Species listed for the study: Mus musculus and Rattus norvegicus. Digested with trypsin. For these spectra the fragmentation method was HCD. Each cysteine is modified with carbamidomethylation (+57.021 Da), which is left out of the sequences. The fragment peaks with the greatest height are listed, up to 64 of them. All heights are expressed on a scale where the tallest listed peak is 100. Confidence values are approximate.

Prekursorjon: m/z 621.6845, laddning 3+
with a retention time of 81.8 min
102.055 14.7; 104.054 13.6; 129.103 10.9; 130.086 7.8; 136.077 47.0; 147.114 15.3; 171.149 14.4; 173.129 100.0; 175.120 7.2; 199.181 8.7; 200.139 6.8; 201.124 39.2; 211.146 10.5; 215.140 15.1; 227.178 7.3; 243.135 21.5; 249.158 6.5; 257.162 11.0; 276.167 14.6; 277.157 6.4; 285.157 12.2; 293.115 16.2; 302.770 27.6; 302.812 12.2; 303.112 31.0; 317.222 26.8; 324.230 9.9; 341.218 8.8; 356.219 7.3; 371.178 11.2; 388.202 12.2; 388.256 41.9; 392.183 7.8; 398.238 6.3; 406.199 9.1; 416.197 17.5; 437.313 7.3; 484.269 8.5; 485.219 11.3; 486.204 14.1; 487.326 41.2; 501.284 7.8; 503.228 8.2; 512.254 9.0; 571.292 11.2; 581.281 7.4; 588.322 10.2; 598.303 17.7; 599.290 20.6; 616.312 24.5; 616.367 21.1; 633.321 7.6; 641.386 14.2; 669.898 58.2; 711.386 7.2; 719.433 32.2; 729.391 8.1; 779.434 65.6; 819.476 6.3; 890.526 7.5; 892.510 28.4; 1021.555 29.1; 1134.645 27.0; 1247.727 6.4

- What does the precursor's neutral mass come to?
  1862.032 Da; that is (m/z − 1.00728) times 3.

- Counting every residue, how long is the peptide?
  Its length is 17 residues.

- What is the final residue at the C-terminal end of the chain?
  Lysine [K].

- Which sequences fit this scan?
  SLMGNIIIELYEVAGIK [99%]

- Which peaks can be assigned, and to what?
  147.114 = y1+ +K, 317.222 = y3+ +GI, 388.256 = y4+ +A, 487.326 = y5+ +V, 616.367 = y6+ +E, 779.434 = y7+ +Y, 892.510 = y8+ +L, 1021.555 = y9+ +E, 1134.645 = y10+ +I, 1247.727 = y11+ +I, 201.124 = b2+ +SL, 503.228 = b5+ +MGN, 616.312 = b6+ +I, 729.391 = b7+ +I, 129.103 = y1-H2O+, 130.086 = y1-NH3+, 371.178 = b4-H2O+, 485.219 = b5-H2O+, 486.204 = b5-NH3+, 598.303 = b6-H2O+, 599.290 = b6-NH3+, 711.386 = b7-H2O+, 173.129 = a2+, 588.322 = a6+, 199.181 = int II-CO, 215.140 = int IE-CO, 227.178 = int II, 243.135 = int IE, 249.158 = int LY-CO, 277.157 = int LY, 285.157 = int GNI, 293.115 = int YE, 303.112 = int MGN, 341.218 = int NII, 356.219 = int IIE, 392.183 = int YEV, 398.238 = int GNII, 406.199 = int ELY, 416.197 = int LMGN, 102.055 = imm(E), 104.054 = imm(M), 136.077 = imm(Y)

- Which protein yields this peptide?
  VPS10 domain-containing receptor SorCS3 (Sorcs3, D4A2I9, Rattus norvegicus), residues 480 to 496; the same sequence is also encoded elsewhere (other genes: 1).

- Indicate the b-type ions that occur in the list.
  b2, b5, b6 and b7.